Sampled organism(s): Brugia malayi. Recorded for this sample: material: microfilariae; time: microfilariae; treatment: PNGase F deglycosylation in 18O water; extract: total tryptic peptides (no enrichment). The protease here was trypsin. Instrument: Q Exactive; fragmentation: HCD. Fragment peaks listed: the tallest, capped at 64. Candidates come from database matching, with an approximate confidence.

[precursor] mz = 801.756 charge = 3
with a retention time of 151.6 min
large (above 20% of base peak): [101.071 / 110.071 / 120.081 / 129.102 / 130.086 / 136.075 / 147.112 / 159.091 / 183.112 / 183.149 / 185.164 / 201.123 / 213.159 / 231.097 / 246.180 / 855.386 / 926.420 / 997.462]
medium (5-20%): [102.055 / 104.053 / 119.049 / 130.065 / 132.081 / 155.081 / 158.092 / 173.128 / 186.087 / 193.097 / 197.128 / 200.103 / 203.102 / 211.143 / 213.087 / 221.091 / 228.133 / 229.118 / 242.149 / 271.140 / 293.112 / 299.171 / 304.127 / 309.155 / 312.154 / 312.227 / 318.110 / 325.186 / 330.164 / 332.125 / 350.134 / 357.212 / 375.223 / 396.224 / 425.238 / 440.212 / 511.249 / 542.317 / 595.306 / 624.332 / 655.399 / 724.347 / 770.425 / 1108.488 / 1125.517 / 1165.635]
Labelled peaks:
147.112	y1 +K
246.180	y2 +V
375.223	y3 +E
595.306	y5 +GY
724.347	y6 +E
855.386	y7 +M
926.420	y8 +A
997.462	y9 +A
1125.517	y10 +Q
213.159	b2 +VI
312.227	b3 +V
542.317	b5 +TE
655.399	b6 +I
770.425	b7 +D
1165.635	b11
129.102	y1-18
130.086	y1-17
357.212	y3-18
1108.488	y10-17
185.164	a2
158.092	internal NA-28
173.128	internal VT-28
183.112	internal VT-18
183.149	internal PI-28
186.087	internal NA
193.097	internal GY-28
200.103	internal QA
201.123	internal VT
203.102	internal TE-28
211.143	internal PI
213.087	internal DP
221.091	internal GY
228.133	internal IN
229.118	internal ID
231.097	internal TE
242.149	internal LQ
271.140	internal QAA
293.112	internal YE
299.171	internal INA
312.154	internal VTE-18
318.110	internal MEG
325.186	internal PIN
330.164	internal VTE
332.125	internal AME
350.134	internal EGY
396.224	internal PINA
440.212	internal DPIN
101.071	immonium Q
102.055	immonium E
104.053	immonium M
136.075	immonium Y
Proposed sequence: VIVTEIDPINALQAAMEGYEVK
Confidence: high
Modified residues: none
Chemical formula: C107H175N25O35S
Monoisotopic mass: 2402.2403 Da
Share of listed intensity explained: 79%
Backbone bonds with an ion: 15 of 21
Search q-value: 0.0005
Precursor neutral mass: 2402.246 Da